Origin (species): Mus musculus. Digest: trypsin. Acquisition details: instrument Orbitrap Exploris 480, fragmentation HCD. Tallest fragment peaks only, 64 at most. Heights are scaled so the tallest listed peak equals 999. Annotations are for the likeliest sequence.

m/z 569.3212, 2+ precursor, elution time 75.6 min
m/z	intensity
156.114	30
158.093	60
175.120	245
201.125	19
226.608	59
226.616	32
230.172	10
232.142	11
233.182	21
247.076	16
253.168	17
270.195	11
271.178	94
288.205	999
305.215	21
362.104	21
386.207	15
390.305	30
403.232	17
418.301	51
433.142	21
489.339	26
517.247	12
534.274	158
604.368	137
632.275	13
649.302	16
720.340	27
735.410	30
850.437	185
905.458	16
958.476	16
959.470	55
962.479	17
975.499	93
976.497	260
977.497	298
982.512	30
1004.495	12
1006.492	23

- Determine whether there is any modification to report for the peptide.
  Yes, the peptide bears a TMTpro tag on the N-terminus.

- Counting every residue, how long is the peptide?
  The peptide has 7 residues.

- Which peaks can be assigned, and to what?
  m/z 158.093: y1-NH3
m/z 175.120: y1
m/z 247.076: int(DM)
m/z 270.195: y2-H2O
m/z 271.178: y2-NH3
m/z 288.205: y2
m/z 305.215: whole tag
m/z 362.104: int(DMD)
m/z 386.207: y3-NH3
m/z 390.305: a1
m/z 403.232: y3
m/z 418.301: b1
m/z 433.142: int(ADMD)
m/z 489.339: b2
m/z 517.247: y4-NH3
m/z 534.274: y4
m/z 604.368: b3
m/z 632.275: y5-NH3
m/z 649.302: y5
m/z 720.340: y6
m/z 735.410: b4
m/z 850.437: b5

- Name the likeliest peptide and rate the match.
  #1 [+304.2071]-LADMDLR - 99%

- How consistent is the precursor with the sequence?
  Error +8.3 ppm vs. calculated m/z 569.3165.

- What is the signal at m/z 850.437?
  m/z 850.437 = b5; the first 5 residues (LADMD), charge 1+.

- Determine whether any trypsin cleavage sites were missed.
  The peptide contains none.

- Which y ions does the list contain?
  y1, y2, y3, y4, y5 and y6.